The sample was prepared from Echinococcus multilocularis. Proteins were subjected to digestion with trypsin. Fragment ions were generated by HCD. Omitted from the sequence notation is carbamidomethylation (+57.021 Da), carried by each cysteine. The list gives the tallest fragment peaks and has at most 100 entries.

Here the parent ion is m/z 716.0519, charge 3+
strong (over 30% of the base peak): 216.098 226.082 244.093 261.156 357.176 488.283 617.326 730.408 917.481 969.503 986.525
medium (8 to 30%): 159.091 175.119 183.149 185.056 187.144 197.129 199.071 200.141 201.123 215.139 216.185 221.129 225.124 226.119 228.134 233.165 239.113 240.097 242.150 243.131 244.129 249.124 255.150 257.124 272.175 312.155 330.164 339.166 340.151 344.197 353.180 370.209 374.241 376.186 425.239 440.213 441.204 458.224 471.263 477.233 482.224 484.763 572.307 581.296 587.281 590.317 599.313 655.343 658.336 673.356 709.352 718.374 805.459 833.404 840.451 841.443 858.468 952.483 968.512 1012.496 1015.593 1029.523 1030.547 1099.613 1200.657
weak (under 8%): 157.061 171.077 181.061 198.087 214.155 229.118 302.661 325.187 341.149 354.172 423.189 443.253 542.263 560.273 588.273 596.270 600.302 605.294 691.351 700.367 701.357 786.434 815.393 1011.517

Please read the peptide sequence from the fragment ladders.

Precursor at m/z 716.0519 and 3+, hence neutral mass 2145.134 Da.

y series (read from the C-terminus; start 19.018, water plus a proton):
y2 261.156: +242.138 = a gap, perhaps E + L/I, or K + N
y3 374.241: +113.085 = L/I
y4 488.283: +114.042 = N
y5 617.326: +129.043 = E
y6 730.408: +113.082 = L/I
y7 858.468: +128.060 = Q
y8 986.525: +128.057 = Q
y9 1099.613: +113.088 = L/I
y10 1200.657: +101.044 = T
From the last y ion up to MH+: 945.48 = unidentified residues

b ions read from the N-terminal end; the starting point is a proton (1.007):
b2 244.093: +243.086 = a gap, perhaps D + Q, or E + N, or G + W
b3 357.176: +113.083 = L/I
b4 458.224: +101.048 = T
b5 605.294: +147.070 = F
b6 718.374: +113.080 = L/I
b7 833.404: +115.030 = D

Joining the ladders at b 833.404 and y 1200.657: 113.09 = L/I

Partial sequence: (243.086 Da)LTFLDLTLQQLENL(242.138 Da). L = Leu or Ile.

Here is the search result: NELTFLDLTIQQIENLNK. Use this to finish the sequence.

243.086 Da is NE, whose residues add up to 243.086.
242.138 Da is NK, whose residues add up to 242.138.
Whole peptide: calculated 2145.132 Da, measured 2145.134.

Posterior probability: 99%
Identified fragments: 187.144 [LT-CO internal]; 197.129 [LT-H2O internal]; 200.141 [NL-CO internal]; 201.123 [LD-CO internal]; 214.155 [IQ-CO internal]; 215.139 [LT internal]; 216.098 [a2]; 221.129 [TF-CO internal]; 226.082 [b2-H2O]; 228.134 [NL internal]; 229.118 [LD internal]; 242.150 [IQ internal]; 244.093 [b2]; 244.129 [y2-NH3]; 249.124 [TF internal]; 257.124 [QQ internal]; 261.156 [y2]; 312.155 [DLT-H2O internal]; 330.164 [DLT internal]; 339.166 [b3-H2O]; 340.151 [b3-NH3]; 357.176 [b3]; 370.209 [IQQ internal]; 374.241 [y3]; 376.186 [FLD internal]; 440.213 [b4-H2O]; 443.253 [LDLT internal]; 458.224 [b4]; 477.233 [TFLD internal]; 484.763 [y8-H2O^2]; 488.283 [y4]; 587.281 [b5-H2O]; 599.313 [y5-H2O]; 600.302 [y5-NH3]; 605.294 [b5]; 617.326 [y5]; 700.367 [b6-H2O]; 701.357 [b6-NH3]; 718.374 [b6]; 730.408 [y6]; 815.393 [b7-H2O]; 833.404 [b7]; 840.451 [y7-H2O]; 841.443 [y7-NH3]; 858.468 [y7]; 968.512 [y8-H2O]; 969.503 [y8-NH3]; 986.525 [y8]; 1029.523 [b9-H2O]; 1099.613 [y9]; 1200.657 [y10]